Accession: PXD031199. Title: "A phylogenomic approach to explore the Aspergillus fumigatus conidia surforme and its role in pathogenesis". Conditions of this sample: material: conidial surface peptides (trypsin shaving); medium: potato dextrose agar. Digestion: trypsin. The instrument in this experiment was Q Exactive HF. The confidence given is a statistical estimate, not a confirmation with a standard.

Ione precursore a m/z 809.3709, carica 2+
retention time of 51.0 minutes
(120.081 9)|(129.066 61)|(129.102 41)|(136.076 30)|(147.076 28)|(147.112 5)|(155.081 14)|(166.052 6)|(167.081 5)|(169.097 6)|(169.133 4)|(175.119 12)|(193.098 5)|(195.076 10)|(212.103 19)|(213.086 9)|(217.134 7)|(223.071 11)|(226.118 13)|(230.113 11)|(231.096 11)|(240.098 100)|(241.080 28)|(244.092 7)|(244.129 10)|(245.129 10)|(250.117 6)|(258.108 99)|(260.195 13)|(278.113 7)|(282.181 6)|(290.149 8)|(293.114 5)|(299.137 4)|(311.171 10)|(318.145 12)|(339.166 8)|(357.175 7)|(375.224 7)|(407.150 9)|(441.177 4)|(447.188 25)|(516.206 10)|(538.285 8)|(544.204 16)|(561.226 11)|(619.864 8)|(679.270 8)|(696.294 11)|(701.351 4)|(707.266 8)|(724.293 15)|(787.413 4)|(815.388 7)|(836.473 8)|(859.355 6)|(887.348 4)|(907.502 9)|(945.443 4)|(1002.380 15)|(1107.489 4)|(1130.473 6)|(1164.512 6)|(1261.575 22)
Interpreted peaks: Y immonium (136.076) | a2 (230.113) | b2-H2O (240.098) | b2-NH3 (241.080) | b2 (258.108) | y2 (260.195) | internal-PGY (318.145) | b3-H2O (339.166) | b3 (357.175) | y3 (375.224) | internal-NYY (441.177) | internal-PGYE (447.188) | y4 (538.285) | internal-PGYEN (561.226) | y5 (701.351) | internal-PGYENY (724.293) | y6 (815.388) | y8 (1107.489) | y9 (1164.512) | y10 (1261.575)
Interpretation: EQVPGYENYYDKL
Chance of being right: 0.90
Intensity explained: 47% | Precursor neutral mass: 1616.727 Da | Residues whose order the peaks leave open: E1-Q2, Y6-E7, K12-L13